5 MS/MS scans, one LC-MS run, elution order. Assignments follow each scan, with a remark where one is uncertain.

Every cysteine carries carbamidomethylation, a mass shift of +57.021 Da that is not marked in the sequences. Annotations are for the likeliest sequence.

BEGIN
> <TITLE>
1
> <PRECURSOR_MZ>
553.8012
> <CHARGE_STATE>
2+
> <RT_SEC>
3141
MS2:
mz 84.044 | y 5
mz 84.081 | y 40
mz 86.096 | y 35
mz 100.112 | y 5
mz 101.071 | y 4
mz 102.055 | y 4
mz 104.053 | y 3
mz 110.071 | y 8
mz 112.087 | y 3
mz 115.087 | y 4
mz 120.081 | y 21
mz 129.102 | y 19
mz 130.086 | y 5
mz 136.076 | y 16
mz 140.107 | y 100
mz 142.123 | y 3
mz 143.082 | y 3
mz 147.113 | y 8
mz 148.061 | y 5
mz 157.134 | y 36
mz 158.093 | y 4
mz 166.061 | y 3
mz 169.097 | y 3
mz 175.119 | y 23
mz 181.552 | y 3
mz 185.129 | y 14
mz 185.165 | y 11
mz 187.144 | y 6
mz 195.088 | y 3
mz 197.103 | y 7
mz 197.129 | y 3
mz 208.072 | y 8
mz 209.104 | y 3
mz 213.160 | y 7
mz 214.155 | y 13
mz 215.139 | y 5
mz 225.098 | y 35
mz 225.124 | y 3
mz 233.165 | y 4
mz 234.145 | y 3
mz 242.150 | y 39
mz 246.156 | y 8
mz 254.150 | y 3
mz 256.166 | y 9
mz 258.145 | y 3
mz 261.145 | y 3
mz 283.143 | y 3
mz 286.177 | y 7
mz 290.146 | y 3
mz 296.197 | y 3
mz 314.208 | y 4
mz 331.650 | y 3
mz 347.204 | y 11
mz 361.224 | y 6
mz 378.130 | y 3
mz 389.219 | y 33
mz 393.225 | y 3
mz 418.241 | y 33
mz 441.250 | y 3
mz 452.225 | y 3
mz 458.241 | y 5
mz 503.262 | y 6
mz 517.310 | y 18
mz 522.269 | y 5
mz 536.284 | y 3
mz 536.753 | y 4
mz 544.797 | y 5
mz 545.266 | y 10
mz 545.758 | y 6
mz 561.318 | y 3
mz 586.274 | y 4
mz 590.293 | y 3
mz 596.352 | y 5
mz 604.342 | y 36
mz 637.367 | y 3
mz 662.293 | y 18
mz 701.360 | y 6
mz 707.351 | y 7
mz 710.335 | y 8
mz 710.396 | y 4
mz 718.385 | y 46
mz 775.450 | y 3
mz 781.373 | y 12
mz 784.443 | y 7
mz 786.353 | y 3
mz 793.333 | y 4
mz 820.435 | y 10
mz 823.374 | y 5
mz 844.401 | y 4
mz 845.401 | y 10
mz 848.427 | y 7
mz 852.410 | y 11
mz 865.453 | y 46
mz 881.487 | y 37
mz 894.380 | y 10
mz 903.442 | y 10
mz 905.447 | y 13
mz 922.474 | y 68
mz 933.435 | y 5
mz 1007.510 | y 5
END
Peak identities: 175.119 is y1, 246.156 is y2, 347.204 is y3, 418.241 is y4, 517.310 is y5, 604.342 is y6, 718.385 is y7, 865.453 is y8, 922.474 is y9, 242.150 is b2, 389.219 is b3, 503.262 is b4, 590.293 is b5, 158.093 is y1-17, 701.360 is y7-17, 848.427 is y8-17, 905.447 is y9-17, 225.124 is b2-17, 157.134 is a1, 214.155 is a2, 361.224 is a3, 544.797 is precursor-18(2+), 258.145 is internal SVA, 112.087 is immonium R-17, 120.081 is immonium F
Candidate: K(prop)GFNSVATAR, leaning, 70%; or (prop)-KGFNSVATAR, doubtful, 20%
Localization is not certain.
Neutral mass: 1105.588 Da

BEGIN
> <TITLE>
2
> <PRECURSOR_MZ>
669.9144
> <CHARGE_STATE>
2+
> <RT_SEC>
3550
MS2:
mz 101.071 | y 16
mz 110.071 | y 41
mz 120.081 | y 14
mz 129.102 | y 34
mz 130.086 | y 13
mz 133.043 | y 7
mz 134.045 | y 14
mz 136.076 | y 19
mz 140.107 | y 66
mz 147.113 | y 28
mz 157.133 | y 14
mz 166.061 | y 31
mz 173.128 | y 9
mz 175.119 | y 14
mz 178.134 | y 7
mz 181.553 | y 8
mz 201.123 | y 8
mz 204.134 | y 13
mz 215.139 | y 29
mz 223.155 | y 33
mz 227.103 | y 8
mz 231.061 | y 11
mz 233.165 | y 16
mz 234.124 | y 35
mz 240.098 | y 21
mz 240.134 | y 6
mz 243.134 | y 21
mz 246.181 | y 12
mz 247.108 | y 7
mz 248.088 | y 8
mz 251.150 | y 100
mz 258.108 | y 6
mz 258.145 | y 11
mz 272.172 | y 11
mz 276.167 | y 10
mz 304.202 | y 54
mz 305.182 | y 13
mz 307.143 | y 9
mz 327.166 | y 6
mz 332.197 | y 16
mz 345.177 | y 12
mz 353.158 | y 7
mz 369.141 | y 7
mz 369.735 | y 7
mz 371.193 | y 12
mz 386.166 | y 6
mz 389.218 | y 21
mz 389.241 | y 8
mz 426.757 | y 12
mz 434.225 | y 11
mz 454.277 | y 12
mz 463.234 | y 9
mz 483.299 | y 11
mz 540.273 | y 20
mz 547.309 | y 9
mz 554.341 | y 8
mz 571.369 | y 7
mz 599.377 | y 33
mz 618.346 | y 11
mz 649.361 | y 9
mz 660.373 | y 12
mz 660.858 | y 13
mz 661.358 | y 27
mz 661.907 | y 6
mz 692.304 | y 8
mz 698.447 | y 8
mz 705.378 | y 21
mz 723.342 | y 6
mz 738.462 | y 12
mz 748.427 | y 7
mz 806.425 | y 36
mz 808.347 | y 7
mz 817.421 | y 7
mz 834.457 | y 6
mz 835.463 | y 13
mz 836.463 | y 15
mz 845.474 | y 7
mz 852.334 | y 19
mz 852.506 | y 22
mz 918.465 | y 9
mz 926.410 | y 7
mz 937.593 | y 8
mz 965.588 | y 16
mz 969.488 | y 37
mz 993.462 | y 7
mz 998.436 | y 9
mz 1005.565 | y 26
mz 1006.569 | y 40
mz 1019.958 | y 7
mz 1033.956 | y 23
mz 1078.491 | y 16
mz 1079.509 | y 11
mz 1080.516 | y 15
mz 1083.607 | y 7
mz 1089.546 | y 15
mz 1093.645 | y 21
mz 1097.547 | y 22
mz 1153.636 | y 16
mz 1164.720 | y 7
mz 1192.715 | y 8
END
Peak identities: 147.113 is y1, 246.181 is y2, 554.341 is b5, 738.462 is b6, 369.735 is b6(2+), 852.506 is b7, 426.757 is b7(2+), 965.588 is b8, 483.299 is b8(2+), 1093.645 is b9, 1192.715 is b10, 129.102 is y1-18, 130.086 is y1-17, 937.593 is a8, 1164.720 is a10, 101.071 is immonium Q
Candidate: RVNALK(prop)NLQVK, tentative, 40%
Neutral mass: 1337.814 Da

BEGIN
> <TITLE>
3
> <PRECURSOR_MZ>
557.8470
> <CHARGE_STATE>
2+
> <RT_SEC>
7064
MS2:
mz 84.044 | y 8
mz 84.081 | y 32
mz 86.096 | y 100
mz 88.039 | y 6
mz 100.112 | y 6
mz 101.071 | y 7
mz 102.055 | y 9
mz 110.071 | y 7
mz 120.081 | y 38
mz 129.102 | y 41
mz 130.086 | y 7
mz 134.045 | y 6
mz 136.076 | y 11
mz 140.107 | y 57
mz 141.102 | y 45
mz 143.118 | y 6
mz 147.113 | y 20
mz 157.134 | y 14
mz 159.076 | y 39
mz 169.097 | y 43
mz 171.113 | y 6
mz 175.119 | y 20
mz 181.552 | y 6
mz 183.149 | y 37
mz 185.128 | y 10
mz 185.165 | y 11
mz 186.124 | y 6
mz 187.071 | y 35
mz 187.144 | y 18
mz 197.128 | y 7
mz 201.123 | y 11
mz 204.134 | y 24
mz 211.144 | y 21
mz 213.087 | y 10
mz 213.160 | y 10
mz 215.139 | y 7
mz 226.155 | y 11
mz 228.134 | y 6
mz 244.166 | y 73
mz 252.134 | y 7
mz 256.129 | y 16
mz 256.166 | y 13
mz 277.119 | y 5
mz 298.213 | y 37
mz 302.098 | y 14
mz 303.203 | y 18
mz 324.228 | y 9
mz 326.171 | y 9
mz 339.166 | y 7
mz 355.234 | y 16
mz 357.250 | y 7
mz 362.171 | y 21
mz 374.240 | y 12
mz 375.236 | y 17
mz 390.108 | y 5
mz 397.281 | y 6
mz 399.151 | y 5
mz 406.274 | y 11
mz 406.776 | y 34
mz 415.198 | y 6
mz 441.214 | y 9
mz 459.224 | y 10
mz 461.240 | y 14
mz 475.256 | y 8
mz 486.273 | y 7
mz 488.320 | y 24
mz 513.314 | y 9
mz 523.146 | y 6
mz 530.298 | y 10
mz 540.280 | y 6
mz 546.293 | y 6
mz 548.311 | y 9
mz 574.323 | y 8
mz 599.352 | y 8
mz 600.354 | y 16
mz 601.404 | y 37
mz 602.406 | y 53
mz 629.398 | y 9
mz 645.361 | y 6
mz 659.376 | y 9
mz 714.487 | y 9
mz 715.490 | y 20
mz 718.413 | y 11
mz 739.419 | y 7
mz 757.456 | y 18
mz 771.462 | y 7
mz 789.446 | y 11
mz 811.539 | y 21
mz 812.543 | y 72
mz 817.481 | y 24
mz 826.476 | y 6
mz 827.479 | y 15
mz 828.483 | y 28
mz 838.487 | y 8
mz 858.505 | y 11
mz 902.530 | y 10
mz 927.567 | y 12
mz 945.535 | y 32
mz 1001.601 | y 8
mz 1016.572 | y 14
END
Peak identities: 147.113 is y1, 244.166 is y2, 357.250 is y3, 718.413 is y6, 817.481 is y7, 1001.601 is y8, 298.213 is b2, 397.281 is b3, 659.376 is b5, 129.102 is y1-18, 130.086 is y1-17, 226.155 is y2-18, 84.081 is immonium K-17, 86.096 is immonium L/I, 88.039 is immonium D, 120.081 is immonium F
Candidate: IK(prop)VDFVIPK, leaning, 75%
Neutral mass: 1113.679 Da

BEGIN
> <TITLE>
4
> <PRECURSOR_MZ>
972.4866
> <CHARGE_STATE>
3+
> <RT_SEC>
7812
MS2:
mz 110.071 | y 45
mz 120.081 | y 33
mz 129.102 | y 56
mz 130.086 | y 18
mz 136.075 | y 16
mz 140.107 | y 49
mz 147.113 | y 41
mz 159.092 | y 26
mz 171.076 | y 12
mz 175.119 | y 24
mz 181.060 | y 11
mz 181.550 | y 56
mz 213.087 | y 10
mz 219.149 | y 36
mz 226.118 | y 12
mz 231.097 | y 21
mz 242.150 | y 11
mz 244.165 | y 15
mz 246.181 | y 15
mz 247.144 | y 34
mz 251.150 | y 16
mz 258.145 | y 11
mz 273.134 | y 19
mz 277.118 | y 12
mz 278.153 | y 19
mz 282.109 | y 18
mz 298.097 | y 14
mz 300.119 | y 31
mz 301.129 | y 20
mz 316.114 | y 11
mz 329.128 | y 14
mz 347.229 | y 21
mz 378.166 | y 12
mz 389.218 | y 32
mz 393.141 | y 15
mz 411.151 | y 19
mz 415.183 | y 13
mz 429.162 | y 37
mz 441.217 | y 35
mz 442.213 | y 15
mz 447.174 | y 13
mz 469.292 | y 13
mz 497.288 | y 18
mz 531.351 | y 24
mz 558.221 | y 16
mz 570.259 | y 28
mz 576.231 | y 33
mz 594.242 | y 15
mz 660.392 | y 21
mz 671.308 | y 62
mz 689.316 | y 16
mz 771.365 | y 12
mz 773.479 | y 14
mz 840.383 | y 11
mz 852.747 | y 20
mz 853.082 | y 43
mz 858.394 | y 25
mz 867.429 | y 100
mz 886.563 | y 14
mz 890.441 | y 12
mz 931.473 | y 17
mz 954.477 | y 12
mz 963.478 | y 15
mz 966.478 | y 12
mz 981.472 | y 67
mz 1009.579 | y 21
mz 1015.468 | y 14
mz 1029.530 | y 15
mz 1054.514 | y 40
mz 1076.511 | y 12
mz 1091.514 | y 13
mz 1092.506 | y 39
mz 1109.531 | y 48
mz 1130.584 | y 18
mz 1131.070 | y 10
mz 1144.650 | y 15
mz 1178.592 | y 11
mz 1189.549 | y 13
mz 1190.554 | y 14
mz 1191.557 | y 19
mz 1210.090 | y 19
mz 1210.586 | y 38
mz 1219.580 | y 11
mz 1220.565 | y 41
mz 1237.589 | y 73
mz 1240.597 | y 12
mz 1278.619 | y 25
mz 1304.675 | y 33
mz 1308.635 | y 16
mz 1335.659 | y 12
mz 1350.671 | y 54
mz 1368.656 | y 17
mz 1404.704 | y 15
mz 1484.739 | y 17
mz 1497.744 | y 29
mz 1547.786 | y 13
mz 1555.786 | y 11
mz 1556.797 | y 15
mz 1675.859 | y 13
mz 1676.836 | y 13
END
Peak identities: 147.113 is y1, 246.181 is y2, 347.229 is y3, 531.351 is y4, 660.392 is y5, 773.479 is y6, 886.563 is y7, 1144.650 is y9, 1304.675 is y10, 1547.786 is y12, 1675.859 is y14, 931.473 is y15(2+), 1029.530 is y17(2+), 1210.090 is y20(2+), 1278.619 is y21(2+), 852.747 is y21(3+), 890.441 is y22(3+), 247.144 is b2, 497.288 is b4, 771.365 is b6, 858.394 is b7, 1054.514 is b9, 1240.597 is b10, 1368.656 is b12, 129.102 is y1-18, 130.086 is y1-17, 840.383 is b7-18, 219.149 is a2, 469.292 is a4, 966.478 is precursor-18(3+), 110.071 is immonium H, 120.081 is immonium F, 159.092 is immonium W, 853.082 is y21(3+) isotope, 1210.586 is y20(2+) isotope
Candidate: FVIHCNSPVWGADKCEELLEK(prop)TVK, fairly confident, 90%
PTMs: propionylation on K21; Precursor error: +0.8 ppm; Explained intensity: 35%; Backbone bonds with an ion: 17 of 23; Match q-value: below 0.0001; Neutral mass: 2914.438 Da

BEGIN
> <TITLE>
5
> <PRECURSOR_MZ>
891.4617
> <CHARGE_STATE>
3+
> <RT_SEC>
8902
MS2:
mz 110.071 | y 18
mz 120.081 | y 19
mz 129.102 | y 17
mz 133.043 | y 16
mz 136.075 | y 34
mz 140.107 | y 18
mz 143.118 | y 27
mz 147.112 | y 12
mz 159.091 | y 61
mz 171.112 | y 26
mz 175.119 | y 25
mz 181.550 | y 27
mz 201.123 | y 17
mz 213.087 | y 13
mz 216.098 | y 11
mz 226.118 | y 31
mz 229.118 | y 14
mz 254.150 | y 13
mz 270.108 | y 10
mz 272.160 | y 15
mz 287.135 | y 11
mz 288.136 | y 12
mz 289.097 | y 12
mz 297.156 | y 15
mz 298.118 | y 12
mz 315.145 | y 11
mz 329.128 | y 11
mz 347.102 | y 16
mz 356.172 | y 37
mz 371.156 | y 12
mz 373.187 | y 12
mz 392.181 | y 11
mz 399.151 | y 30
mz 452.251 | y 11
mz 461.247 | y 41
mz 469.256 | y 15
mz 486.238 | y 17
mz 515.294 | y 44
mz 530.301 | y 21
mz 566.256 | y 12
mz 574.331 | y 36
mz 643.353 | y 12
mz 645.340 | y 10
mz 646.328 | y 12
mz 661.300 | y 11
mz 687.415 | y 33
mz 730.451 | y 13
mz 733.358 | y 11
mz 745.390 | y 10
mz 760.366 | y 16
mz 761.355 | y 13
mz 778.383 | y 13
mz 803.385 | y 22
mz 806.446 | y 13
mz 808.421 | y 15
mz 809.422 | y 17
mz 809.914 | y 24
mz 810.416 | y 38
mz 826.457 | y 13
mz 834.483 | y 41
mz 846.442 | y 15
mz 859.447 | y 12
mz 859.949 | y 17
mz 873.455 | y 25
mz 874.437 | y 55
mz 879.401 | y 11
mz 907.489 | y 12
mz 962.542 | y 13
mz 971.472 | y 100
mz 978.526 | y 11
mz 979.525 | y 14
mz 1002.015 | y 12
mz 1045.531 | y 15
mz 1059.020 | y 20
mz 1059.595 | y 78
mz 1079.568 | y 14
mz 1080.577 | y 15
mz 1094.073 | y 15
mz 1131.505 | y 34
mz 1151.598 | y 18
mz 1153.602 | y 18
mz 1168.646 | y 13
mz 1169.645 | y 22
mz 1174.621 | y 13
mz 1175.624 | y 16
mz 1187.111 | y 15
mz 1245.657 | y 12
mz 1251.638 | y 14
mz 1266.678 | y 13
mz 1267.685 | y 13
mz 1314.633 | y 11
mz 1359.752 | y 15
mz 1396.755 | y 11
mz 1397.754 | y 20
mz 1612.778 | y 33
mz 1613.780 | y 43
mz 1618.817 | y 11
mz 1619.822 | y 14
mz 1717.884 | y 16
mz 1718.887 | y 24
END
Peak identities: 175.119 is y1, 461.247 is y5, 574.331 is y6, 687.415 is y7, 834.483 is y8, 962.542 is y9, 1059.595 is y10, 530.301 is y10(2+), 1174.621 is y11, 1245.657 is y12, 171.112 is b2, 486.238 is b4, 826.457 is b6, 1153.602 is b9, 1266.678 is b10, 1612.778 is b13, 143.118 is a2, 272.160 is a3, 287.135 is internal GGAT, 347.102 is internal CAD, 373.187 is internal PQF, 120.081 is immonium F, 133.043 is immonium C(cam), 159.091 is immonium W, 1175.624 is y11 isotope, 1267.685 is b10 isotope, 1613.780 is b13 isotope
Candidate: GIEWK(prop)RPTEICADPQFIIGGATR picked at isotope +1, fairly confident, 90%
PTMs: propionylation on K5; Explained intensity: 34%; Backbone bonds with an ion: 14 of 22; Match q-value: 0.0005; Neutral mass: 2671.363 Da (M+1 peak)

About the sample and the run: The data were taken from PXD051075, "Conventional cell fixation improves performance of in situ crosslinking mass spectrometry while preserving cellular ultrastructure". The study covers Escherichia coli and Homo sapiens. Conditions of this sample: strain: A549; material: cells; treatment: no fixation; dose: 1 mM labeling reagent; time: 30 min labeling; medium: Ham's F-12K with 10% FBS. Protease for the digest: trypsin. MS/MS on Orbitrap Eclipse, fragmentation by HCD.